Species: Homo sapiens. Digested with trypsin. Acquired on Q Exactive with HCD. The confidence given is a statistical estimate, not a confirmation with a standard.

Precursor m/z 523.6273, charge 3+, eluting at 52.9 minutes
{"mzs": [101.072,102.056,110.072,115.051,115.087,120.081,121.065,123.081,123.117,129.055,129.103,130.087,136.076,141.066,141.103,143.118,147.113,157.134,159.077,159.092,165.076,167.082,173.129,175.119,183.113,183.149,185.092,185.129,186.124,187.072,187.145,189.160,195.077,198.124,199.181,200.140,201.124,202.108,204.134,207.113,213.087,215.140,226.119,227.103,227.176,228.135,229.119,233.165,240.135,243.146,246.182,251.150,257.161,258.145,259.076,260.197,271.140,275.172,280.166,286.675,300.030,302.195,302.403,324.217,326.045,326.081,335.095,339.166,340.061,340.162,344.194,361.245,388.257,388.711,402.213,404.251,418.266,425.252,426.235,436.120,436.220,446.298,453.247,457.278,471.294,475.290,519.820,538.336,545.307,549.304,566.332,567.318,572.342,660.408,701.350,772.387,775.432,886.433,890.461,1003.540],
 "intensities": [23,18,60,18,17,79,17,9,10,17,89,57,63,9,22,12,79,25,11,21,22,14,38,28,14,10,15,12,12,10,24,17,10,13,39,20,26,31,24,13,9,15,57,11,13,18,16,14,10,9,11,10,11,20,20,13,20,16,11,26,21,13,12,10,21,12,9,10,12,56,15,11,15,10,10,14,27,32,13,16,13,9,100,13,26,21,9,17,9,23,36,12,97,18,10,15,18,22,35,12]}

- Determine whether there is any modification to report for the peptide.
  Yes. Modification(s): a diglycine remnant of ubiquitin on K9.

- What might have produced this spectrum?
  PQNLLIDDK(gg)GTIK
ID confidence: confident, 99%
Alternatives: none found

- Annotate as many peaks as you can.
  b4 at 453.25, y1-H2O at 129.10, y1 at 147.11, b2 at 226.12, y1-NH3 at 130.09, b3 at 340.16, b5 at 566.33, y7 at 890.46, a4 at 425.25, y4 at 418.27, y4-NH3++ at 201.12, imm Q at 101.07, b5-NH3 at 549.30, y6 at 775.43, y5 at 660.41, a5 at 538.34, y2 at 260.20, b4-NH3 at 436.22, a2 at 198.12, y8 at 1003.54, y3 at 361.25

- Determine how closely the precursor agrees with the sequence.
  m/z calculated: 523.6263. Resulting error: +2.0 ppm.

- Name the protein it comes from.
  Cyclin-dependent kinase 1 (CDK1, P06493), residues 131 to 143.